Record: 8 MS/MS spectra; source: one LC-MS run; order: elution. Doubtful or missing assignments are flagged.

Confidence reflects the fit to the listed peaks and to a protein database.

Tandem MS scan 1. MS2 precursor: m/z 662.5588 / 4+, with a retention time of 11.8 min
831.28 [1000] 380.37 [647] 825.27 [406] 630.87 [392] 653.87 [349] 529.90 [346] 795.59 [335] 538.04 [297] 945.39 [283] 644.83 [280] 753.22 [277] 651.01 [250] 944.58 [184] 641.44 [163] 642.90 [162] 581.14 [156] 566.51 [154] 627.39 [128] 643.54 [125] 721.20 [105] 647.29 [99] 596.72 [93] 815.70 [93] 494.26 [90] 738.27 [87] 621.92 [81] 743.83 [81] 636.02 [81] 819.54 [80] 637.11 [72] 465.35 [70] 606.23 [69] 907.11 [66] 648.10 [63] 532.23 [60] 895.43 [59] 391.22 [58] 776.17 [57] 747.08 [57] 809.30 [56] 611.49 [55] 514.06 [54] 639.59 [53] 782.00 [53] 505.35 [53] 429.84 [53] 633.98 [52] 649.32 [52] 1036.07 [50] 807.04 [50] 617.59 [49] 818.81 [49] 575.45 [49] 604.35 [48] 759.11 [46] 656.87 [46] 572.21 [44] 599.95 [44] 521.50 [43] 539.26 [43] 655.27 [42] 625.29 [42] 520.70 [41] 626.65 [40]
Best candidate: [TMT6plex]-K[TMT6plex]GDVEGSQSQDEGEGSGESER with a sodium ion in place of a proton (+21.982 Da); the site is not settled (0.90)
Source protein: Structural maintenance of chromosomes protein 3 (SMC3, Q9UQE7)
Peaks accounted for:
831.28 [1000] [y16²⁺] 380.37 [647] [b3²⁺] 825.27 [406] [unknown] 630.87 [392] [unknown] 653.87 [349] [unknown] 529.90 [346] [y10²⁺] 795.59 [335] [b11²⁺] 538.04 [297] [unknown] 945.39 [283] [unknown] 644.83 [280] [unknown] 753.22 [277] [unknown] 651.01 [250] [unknown] 944.58 [184] [unknown] 641.44 [163] [unknown] 642.90 [162] [unknown] 581.14 [156] [unknown] 566.51 [154] [b7²⁺] 627.39 [128] [b2-NH3] 643.54 [125] [unknown] 721.20 [105] [y7] 647.29 [99] [y6-NH3] 596.72 [93] [unknown] 815.70 [93] [unknown] 494.26 [90] [b5²⁺] 738.27 [87] [b10²⁺] 621.92 [81] [unknown] 743.83 [81] [unknown] 636.02 [81] [unknown] 819.54 [80] [unknown] 637.11 [72] [unknown] 465.35 [70] [unknown] 606.23 [69] [unknown] 907.11 [66] [unknown] 648.10 [63] [unknown] 532.23 [60] [unknown] 895.43 [59] [y17²⁺] 391.22 [58] [y3] 776.17 [57] [unknown] 747.08 [57] [unknown] 809.30 [56] [unknown] 611.49 [55] [unknown] 514.06 [54] [unknown] 639.59 [53] [unknown] 782.00 [53] [unknown] 505.35 [53] [unknown] 429.84 [53] [unknown] 633.98 [52] [unknown] 649.32 [52] [unknown] 1036.07 [50] [b16²⁺] 807.04 [50] [unknown] 617.59 [49] [unknown] 818.81 [49] [unknown] 575.45 [49] [unknown] 604.35 [48] [unknown] 759.11 [46] [unknown] 656.87 [46] [unknown] 572.21 [44] [unknown] 599.95 [44] [unknown] 521.50 [43] [unknown] 539.26 [43] [unknown] 655.27 [42] [unknown] 625.29 [42] [unknown] 520.70 [41] [unknown] 626.65 [40] [unknown]

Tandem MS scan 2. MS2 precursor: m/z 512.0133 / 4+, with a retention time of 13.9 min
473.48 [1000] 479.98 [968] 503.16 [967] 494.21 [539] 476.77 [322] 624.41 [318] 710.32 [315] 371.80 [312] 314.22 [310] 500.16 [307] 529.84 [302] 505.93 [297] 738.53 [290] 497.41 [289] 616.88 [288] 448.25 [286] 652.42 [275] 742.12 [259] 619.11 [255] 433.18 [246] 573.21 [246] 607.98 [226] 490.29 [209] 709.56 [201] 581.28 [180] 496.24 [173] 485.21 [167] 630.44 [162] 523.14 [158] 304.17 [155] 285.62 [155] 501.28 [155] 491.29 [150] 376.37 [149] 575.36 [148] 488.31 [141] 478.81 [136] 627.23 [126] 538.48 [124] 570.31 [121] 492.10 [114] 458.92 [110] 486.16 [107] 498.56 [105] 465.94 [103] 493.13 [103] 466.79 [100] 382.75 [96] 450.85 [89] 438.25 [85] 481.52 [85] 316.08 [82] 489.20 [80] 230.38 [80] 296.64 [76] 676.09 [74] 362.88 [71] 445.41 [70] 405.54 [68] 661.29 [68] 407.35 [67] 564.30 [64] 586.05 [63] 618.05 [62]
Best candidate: [TMT6plex]-DENK[TMT6plex]LSSAN[Deamidated]GHEER (0.99)
Modified residues: a TMT 6/10/11-plex tag on the N-terminus, a TMT 6/10/11-plex tag on K4 and deamidation on N9
Precursor mass error: +0.7 ppm
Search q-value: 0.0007
Source protein: RNA-binding protein 39 (RBM39, Q14498)
Peaks accounted for:
473.48 [1000] [b4²⁺] 479.98 [968] [unknown] 503.16 [967] [unknown] 494.21 [539] [y9²⁺] 476.77 [322] [unknown] 624.41 [318] [b13³⁺] 710.32 [315] [b9²⁺] 371.80 [312] [y6²⁺] 314.22 [310] [y5²⁺] 500.16 [307] [unknown] 529.84 [302] [b5²⁺] 505.93 [297] [unknown] 738.53 [290] [b10²⁺] 497.41 [289] [unknown] 616.88 [288] [b7²⁺] 448.25 [286] [unknown] 652.42 [275] [b8²⁺] 742.12 [259] [y6] 619.11 [255] [unknown] 433.18 [246] [y3] 573.21 [246] [unknown] 607.98 [226] [unknown] 490.29 [209] [unknown] 709.56 [201] [unknown] 581.28 [180] [unknown] 496.24 [173] [unknown] 485.21 [167] [unknown] 630.44 [162] [unknown] 523.14 [158] [unknown] 304.17 [155] [y2] 285.62 [155] [unknown] 501.28 [155] [unknown] 491.29 [150] [unknown] 376.37 [149] [unknown] 575.36 [148] [unknown] 488.31 [141] [unknown] 478.81 [136] [unknown] 627.23 [126] [y5] 538.48 [124] [unknown] 570.31 [121] [y4] 492.10 [114] [unknown] 458.92 [110] [unknown] 486.16 [107] [unknown] 498.56 [105] [unknown] 465.94 [103] [unknown] 493.13 [103] [unknown] 466.79 [100] [unknown] 382.75 [96] [unknown] 450.85 [89] [y8²⁺] 438.25 [85] [unknown] 481.52 [85] [unknown] 316.08 [82] [unknown] 489.20 [80] [unknown] 230.38 [80] [unknown] 296.64 [76] [unknown] 676.09 [74] [unknown] 362.88 [71] [unknown] 445.41 [70] [unknown] 405.54 [68] [unknown] 661.29 [68] [unknown] 407.35 [67] [y7²⁺] 564.30 [64] [unknown] 586.05 [63] [unknown] 618.05 [62] [unknown]

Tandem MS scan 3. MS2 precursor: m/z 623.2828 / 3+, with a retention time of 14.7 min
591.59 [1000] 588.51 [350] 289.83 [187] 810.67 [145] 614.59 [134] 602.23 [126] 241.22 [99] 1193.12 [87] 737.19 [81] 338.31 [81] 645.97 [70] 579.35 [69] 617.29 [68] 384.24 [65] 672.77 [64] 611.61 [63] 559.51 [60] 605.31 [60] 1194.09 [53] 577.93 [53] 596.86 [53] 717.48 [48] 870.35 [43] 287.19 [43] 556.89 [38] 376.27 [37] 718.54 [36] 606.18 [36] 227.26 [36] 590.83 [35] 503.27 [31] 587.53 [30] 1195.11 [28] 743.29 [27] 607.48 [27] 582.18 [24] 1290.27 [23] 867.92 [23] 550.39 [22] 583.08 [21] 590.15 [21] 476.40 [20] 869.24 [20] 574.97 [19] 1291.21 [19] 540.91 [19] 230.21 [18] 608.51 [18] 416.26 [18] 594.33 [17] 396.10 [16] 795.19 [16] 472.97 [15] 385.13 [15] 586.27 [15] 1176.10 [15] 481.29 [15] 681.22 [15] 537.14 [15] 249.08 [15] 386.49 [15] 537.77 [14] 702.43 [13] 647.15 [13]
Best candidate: [TMT6plex]-GPPPPPGDENREM[Oxidation]DD (0.99)
Modified residues: a TMT 6/10/11-plex tag on the N-terminus and oxidation on M13
Precursor mass error: +0.5 ppm
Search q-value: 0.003
Source protein: Splicing factor 3B subunit 2 (SF3B2, Q13435)
Cleavage: one end was not made by the enzyme
Peaks accounted for:
591.59 [1000] [unknown] 588.51 [350] [y10-H2O²⁺ or y10-NH3²⁺] 289.83 [187] [b4²⁺] 810.67 [145] [b13²⁺] 614.59 [134] [unknown] 602.23 [126] [unknown] 241.22 [99] [b3²⁺] 1193.12 [87] [y10] 737.19 [81] [b12²⁺] 338.31 [81] [b5²⁺] 645.97 [70] [unknown] 579.35 [69] [unknown] 617.29 [68] [precursor-H2O³⁺] 384.24 [65] [b2] 672.77 [64] [unknown] 611.61 [63] [unknown] 559.51 [60] [unknown] 605.31 [60] [unknown] 1194.09 [53] [y10 iso1] 577.93 [53] [unknown] 596.86 [53] [unknown] 717.48 [48] [unknown] 870.35 [43] [unknown] 287.19 [43] [b1] 556.89 [38] [unknown] 376.27 [37] [unknown] 718.54 [36] [unknown] 606.18 [36] [unknown] 227.26 [36] [unknown] 590.83 [35] [unknown] 503.27 [31] [unknown] 587.53 [30] [unknown] 1195.11 [28] [unknown] 743.29 [27] [unknown] 607.48 [27] [unknown] 582.18 [24] [unknown] 1290.27 [23] [y11] 867.92 [23] [b14²⁺] 550.39 [22] [unknown] 583.08 [21] [unknown] 590.15 [21] [unknown] 476.40 [20] [unknown] 869.24 [20] [unknown] 574.97 [19] [unknown] 1291.21 [19] [y11 iso1] 540.91 [19] [unknown] 230.21 [18] [unknown] 608.51 [18] [unknown] 416.26 [18] [unknown] 594.33 [17] [unknown] 396.10 [16] [unknown] 795.19 [16] [unknown] 472.97 [15] [unknown] 385.13 [15] [b2 iso1] 586.27 [15] [unknown] 1176.10 [15] [unknown] 481.29 [15] [unknown] 681.22 [15] [unknown] 537.14 [15] [unknown] 249.08 [15] [unknown] 386.49 [15] [unknown] 537.77 [14] [unknown] 702.43 [13] [unknown] 647.15 [13] [unknown]

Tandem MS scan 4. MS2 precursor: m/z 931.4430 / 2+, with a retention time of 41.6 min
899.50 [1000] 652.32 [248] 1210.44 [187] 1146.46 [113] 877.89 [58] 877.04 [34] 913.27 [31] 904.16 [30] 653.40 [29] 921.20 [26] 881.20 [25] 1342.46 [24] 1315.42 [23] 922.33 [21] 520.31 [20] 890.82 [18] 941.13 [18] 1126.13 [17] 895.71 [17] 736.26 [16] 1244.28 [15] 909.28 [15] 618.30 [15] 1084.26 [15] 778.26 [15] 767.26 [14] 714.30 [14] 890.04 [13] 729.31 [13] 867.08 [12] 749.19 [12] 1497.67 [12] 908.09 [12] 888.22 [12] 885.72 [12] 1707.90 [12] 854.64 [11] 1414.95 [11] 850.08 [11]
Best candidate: [TMT6plex]-AM[Oxidation]VAC[Carbamidomethyl]YPGN[Deamidated]GTGYVR (0.98)
Modified residues: a TMT 6/10/11-plex tag on the N-terminus, oxidation on M2, carbamidomethylation on C5 and deamidation on N9
Precursor mass error: +0.7 ppm
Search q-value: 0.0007
Peaks accounted for:
899.50 [1000] [unknown] 652.32 [248] [y6] 1210.44 [187] [b9] 1146.46 [113] [unknown] 877.89 [58] [unknown] 877.04 [34] [unknown] 913.27 [31] [a6] 904.16 [30] [y9-NH3] 653.40 [29] [y6 iso1] 921.20 [26] [y9] 881.20 [25] [unknown] 1342.46 [24] [unknown] 1315.42 [23] [y12] 922.33 [21] [unknown] 520.31 [20] [unknown] 890.82 [18] [unknown] 941.13 [18] [unknown] 1126.13 [17] [unknown] 895.71 [17] [unknown] 736.26 [16] [unknown] 1244.28 [15] [unknown] 909.28 [15] [unknown] 618.30 [15] [unknown] 1084.26 [15] [unknown] 778.26 [15] [unknown] 767.26 [14] [unknown] 714.30 [14] [unknown] 890.04 [13] [unknown] 729.31 [13] [unknown] 867.08 [12] [unknown] 749.19 [12] [unknown] 1497.67 [12] [unknown] 908.09 [12] [unknown] 888.22 [12] [unknown] 885.72 [12] [unknown] 1707.90 [12] [unknown] 854.64 [11] [unknown] 1414.95 [11] [unknown] 850.08 [11] [unknown]

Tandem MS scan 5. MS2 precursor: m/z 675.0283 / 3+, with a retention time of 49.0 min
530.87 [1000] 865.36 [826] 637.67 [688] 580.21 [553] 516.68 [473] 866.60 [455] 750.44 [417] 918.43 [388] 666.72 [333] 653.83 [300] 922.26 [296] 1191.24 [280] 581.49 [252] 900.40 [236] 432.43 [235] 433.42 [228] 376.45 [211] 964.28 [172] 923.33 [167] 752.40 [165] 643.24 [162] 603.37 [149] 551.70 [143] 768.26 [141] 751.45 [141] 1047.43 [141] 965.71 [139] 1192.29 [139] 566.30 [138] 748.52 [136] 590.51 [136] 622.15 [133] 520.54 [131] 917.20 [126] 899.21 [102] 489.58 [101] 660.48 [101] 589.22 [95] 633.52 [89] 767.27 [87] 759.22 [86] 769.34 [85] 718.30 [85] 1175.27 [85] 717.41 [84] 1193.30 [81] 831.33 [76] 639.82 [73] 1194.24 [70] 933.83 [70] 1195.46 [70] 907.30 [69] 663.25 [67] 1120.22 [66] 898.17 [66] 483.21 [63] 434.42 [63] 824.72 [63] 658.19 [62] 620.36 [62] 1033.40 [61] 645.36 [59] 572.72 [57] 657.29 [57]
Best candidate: [TMT6plex]-YSNSALGHVN[Deamidated]C[Carbamidomethyl]TIK[TMT6plex] (0.95)
Modified residues: a TMT 6/10/11-plex tag on the N-terminus, deamidation on N10, carbamidomethylation on C11 and a TMT 6/10/11-plex tag on K14
Precursor mass error: +1.0 ppm
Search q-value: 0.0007
Source protein: Reticulon-4 (RTN4, Q9NQC3)
Peaks accounted for:
530.87 [1000] [unknown] 865.36 [826] [y5 or b6] 637.67 [688] [b10²⁺] 580.21 [553] [y8²⁺ or b9²⁺] 516.68 [473] [unknown] 866.60 [455] [unknown] 750.44 [417] [y4] 918.43 [388] [unknown] 666.72 [333] [unknown] 653.83 [300] [unknown] 922.26 [296] [b7] 1191.24 [280] [unknown] 581.49 [252] [unknown] 900.40 [236] [unknown] 432.43 [235] [unknown] 433.42 [228] [unknown] 376.45 [211] [unknown] 964.28 [172] [y6] 923.33 [167] [b7 iso1] 752.40 [165] [b5] 643.24 [162] [unknown] 603.37 [149] [unknown] 551.70 [143] [y7²⁺] 768.26 [141] [b12²⁺] 751.45 [141] [y4 iso1] 1047.43 [141] [unknown] 965.71 [139] [unknown] 1192.29 [139] [unknown] 566.30 [138] [a3] 748.52 [136] [unknown] 590.51 [136] [y3] 622.15 [133] [unknown] 520.54 [131] [unknown] 917.20 [126] [unknown] 899.21 [102] [unknown] 489.58 [101] [unknown] 660.48 [101] [unknown] 589.22 [95] [unknown] 633.52 [89] [unknown] 767.27 [87] [unknown] 759.22 [86] [unknown] 769.34 [85] [unknown] 718.30 [85] [unknown] 1175.27 [85] [unknown] 717.41 [84] [b11²⁺] 1193.30 [81] [unknown] 831.33 [76] [unknown] 639.82 [73] [unknown] 1194.24 [70] [unknown] 933.83 [70] [unknown] 1195.46 [70] [unknown] 907.30 [69] [unknown] 663.25 [67] [unknown] 1120.22 [66] [unknown] 898.17 [66] [unknown] 483.21 [63] [unknown] 434.42 [63] [unknown] 824.72 [63] [b13²⁺] 658.19 [62] [unknown] 620.36 [62] [unknown] 1033.40 [61] [unknown] 645.36 [59] [unknown] 572.72 [57] [unknown] 657.29 [57] [unknown]

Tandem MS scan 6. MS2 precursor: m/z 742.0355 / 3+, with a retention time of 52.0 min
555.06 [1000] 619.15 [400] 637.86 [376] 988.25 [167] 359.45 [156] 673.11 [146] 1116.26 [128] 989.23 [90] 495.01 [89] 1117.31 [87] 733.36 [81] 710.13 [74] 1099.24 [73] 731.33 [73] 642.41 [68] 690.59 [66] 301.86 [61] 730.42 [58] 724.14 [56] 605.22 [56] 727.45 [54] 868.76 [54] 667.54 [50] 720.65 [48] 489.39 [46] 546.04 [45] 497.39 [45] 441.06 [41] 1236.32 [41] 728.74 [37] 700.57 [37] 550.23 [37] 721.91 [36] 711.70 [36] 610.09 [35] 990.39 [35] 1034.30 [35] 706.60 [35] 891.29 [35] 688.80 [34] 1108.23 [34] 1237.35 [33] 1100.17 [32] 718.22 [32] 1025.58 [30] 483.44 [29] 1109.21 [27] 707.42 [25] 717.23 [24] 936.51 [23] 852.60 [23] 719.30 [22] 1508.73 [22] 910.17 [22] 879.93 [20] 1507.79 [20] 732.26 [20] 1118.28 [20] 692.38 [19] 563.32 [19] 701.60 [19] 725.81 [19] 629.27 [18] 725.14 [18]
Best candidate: [TMT6plex]-RTDDYLDQPC[Carbamidomethyl]LETVNR (0.99)
Modified residues: a TMT 6/10/11-plex tag on the N-terminus and carbamidomethylation on C10
Precursor mass error: +2.4 ppm
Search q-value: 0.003
Source protein: Rab GDP dissociation inhibitor alpha (GDI1, P31150)
Cleavage: one end was not made by the enzyme
Peaks accounted for:
555.06 [1000] [b7²⁺] 619.15 [400] [b8²⁺] 637.86 [376] [unknown] 988.25 [167] [y8] 359.45 [156] [b4²⁺] 673.11 [146] [y11²⁺] 1116.26 [128] [y9] 989.23 [90] [y8 iso1] 495.01 [89] [y8²⁺] 1117.31 [87] [y9 iso1] 733.36 [81] [unknown] 710.13 [74] [unknown] 1099.24 [73] [unknown] 731.33 [73] [y6] 642.41 [68] [unknown] 690.59 [66] [unknown] 301.86 [61] [unknown] 730.42 [58] [unknown] 724.14 [56] [unknown] 605.22 [56] [unknown] 727.45 [54] [unknown] 868.76 [54] [unknown] 667.54 [50] [unknown] 720.65 [48] [unknown] 489.39 [46] [unknown] 546.04 [45] [unknown] 497.39 [45] [b6²⁺] 441.06 [41] [unknown] 1236.32 [41] [b8] 728.74 [37] [unknown] 700.57 [37] [unknown] 550.23 [37] [unknown] 721.91 [36] [unknown] 711.70 [36] [unknown] 610.09 [35] [unknown] 990.39 [35] [unknown] 1034.30 [35] [unknown] 706.60 [35] [unknown] 891.29 [35] [y7] 688.80 [34] [unknown] 1108.23 [34] [b7] 1237.35 [33] [b8 iso1] 1100.17 [32] [unknown] 718.22 [32] [unknown] 1025.58 [30] [b15²⁺] 483.44 [29] [unknown] 1109.21 [27] [b7 iso1] 707.42 [25] [unknown] 717.23 [24] [b4] 936.51 [23] [unknown] 852.60 [23] [unknown] 719.30 [22] [unknown] 1508.73 [22] [y12 iso1] 910.17 [22] [unknown] 879.93 [20] [unknown] 1507.79 [20] [y12] 732.26 [20] [y6 iso1] 1118.28 [20] [unknown] 692.38 [19] [unknown] 563.32 [19] [unknown] 701.60 [19] [unknown] 725.81 [19] [unknown] 629.27 [18] [unknown] 725.14 [18] [unknown]

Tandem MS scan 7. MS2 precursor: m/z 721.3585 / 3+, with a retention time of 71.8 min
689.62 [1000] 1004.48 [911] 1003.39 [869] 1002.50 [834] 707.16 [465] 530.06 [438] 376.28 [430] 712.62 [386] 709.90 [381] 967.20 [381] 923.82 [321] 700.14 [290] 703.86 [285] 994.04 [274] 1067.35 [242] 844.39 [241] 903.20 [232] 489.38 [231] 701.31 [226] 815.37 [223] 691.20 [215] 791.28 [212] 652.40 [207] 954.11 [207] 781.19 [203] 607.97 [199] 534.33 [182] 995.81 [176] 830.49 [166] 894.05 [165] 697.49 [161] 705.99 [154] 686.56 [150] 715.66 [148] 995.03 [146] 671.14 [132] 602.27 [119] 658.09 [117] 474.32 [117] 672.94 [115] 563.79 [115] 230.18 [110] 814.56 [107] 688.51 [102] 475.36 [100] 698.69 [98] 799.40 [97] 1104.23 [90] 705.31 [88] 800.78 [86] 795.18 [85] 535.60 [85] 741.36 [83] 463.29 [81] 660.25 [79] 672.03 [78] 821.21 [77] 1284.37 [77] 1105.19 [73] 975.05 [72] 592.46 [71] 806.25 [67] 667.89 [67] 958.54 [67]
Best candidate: no confident match

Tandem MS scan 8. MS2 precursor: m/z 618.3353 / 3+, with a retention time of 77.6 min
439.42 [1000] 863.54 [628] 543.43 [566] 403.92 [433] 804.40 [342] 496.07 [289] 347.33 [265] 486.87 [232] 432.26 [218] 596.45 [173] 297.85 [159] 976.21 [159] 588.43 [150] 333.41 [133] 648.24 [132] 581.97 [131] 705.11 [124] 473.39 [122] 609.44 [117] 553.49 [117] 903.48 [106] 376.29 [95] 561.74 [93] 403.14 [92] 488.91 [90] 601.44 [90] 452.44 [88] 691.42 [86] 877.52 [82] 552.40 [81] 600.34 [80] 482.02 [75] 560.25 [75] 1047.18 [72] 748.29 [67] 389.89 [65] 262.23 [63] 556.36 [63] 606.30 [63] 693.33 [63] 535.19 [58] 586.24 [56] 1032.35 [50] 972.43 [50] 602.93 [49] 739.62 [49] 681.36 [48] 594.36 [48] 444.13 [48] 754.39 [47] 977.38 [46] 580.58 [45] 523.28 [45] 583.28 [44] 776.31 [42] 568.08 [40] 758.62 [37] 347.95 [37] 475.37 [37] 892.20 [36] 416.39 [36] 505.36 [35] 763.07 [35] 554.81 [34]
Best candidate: [TMT6plex]-VGHAVLAIN[Deamidated]GMDVNGR (0.98)
Modified residues: a TMT 6/10/11-plex tag on the N-terminus and deamidation on N9
Precursor mass error: +0.7 ppm
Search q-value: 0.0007
Source protein: Trafficking protein particle complex subunit 4 (TRAPPC4, Q9Y296)
Peaks accounted for:
439.42 [1000] [b7²⁺] 863.54 [628] [y8] 543.43 [566] [unknown] 403.92 [433] [b6²⁺] 804.40 [342] [unknown] 496.07 [289] [b8²⁺] 347.33 [265] [b5²⁺] 486.87 [232] [b8-H2O²⁺] 432.26 [218] [y8²⁺] 596.45 [173] [unknown] 297.85 [159] [b4²⁺] 976.21 [159] [unknown] 588.43 [150] [unknown] 333.41 [133] [unknown] 648.24 [132] [unknown] 581.97 [131] [b10²⁺] 705.11 [124] [b12²⁺] 473.39 [122] [unknown] 609.44 [117] [unknown] 553.49 [117] [b9²⁺] 903.48 [106] [unknown] 376.29 [95] [unknown] 561.74 [93] [unknown] 403.14 [92] [unknown] 488.91 [90] [y9²⁺] 601.44 [90] [unknown] 452.44 [88] [unknown] 691.42 [86] [y6] 877.52 [82] [b7] 552.40 [81] [unknown] 600.34 [80] [unknown] 482.02 [75] [unknown] 560.25 [75] [y5] 1047.18 [72] [unknown] 748.29 [67] [y7] 389.89 [65] [unknown] 262.23 [63] [b3²⁺] 556.36 [63] [unknown] 606.30 [63] [unknown] 693.33 [63] [b5] 535.19 [58] [unknown] 586.24 [56] [unknown] 1032.35 [50] [unknown] 972.43 [50] [unknown] 602.93 [49] [unknown] 739.62 [49] [unknown] 681.36 [48] [unknown] 594.36 [48] [b4] 444.13 [48] [unknown] 754.39 [47] [unknown] 977.38 [46] [unknown] 580.58 [45] [unknown] 523.28 [45] [b3] 583.28 [44] [unknown] 776.31 [42] [unknown] 568.08 [40] [unknown] 758.62 [37] [unknown] 347.95 [37] [unknown] 475.37 [37] [unknown] 892.20 [36] [unknown] 416.39 [36] [unknown] 505.36 [35] [b3-H2O] 763.07 [35] [y15²⁺] 554.81 [34] [unknown]

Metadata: The sample was prepared from Homo sapiens. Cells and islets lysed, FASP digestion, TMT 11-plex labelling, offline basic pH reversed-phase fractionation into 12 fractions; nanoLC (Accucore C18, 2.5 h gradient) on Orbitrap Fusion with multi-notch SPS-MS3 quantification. Protease for the digest: trypsin. Setup: Orbitrap Fusion, CID. Expect fragment mass errors of up to 0.5 m/z.